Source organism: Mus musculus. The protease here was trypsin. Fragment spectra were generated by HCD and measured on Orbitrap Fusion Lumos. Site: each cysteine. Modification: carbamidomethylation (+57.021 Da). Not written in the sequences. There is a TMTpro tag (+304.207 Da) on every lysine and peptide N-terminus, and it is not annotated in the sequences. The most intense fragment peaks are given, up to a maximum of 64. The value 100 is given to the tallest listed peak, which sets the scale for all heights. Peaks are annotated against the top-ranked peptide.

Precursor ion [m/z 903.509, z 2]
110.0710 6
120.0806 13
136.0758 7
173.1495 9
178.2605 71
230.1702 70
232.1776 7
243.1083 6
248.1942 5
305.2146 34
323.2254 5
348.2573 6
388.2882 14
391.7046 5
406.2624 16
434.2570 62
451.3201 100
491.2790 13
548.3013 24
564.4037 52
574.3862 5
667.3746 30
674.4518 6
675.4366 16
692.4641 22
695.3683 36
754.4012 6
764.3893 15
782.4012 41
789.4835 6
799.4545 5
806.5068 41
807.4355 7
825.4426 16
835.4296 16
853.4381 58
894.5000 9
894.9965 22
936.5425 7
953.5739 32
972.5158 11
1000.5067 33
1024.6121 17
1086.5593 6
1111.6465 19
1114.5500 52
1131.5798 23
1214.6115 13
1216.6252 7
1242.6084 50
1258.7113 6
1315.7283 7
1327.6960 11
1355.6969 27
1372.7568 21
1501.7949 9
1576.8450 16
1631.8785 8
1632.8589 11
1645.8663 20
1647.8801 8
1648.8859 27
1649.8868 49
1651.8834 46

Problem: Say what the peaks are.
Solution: 451.3201: y1 | 564.4037: y2 | 692.4641: y3 | 806.5068: y4 | 953.5739: y5 | 1024.6121: y6 | 1111.6465: y7 | 1258.7113: y8 | 1315.7283: y9 | 1372.7568: y10 | 434.2570: b1 | 491.2790: b2 | 548.3013: b3 | 695.3683: b4 | 782.4012: b5 | 853.4381: b6 | 1000.5067: b7 | 1114.5500: b8 | 1242.6084: b9 | 1355.6969: b10 | 674.4518: y3-H2O | 675.4366: y3-NH3 | 789.4835: y4-NH3 | 936.5425: y5-NH3 | 764.3893: b5-H2O | 835.4296: b6-H2O | 406.2624: a1 | 667.3746: a4 | 754.4012: a5 | 825.4426: a6 | 972.5158: a7 | 1086.5593: a8 | 1214.6115: a9 | 1327.6960: a10 | 894.5000: precursor-H2O^2+ | 894.9965: precursor-NH3^2+ | 243.1083: int. NQ | 120.0806: F immonium | 305.2146: whole tag

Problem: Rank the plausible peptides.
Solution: EGGFSAFNQLK
Probability correct: 0.99

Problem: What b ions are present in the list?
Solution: b1, b2, b3, b4, b5, b6, b7, b8, b9 and b10.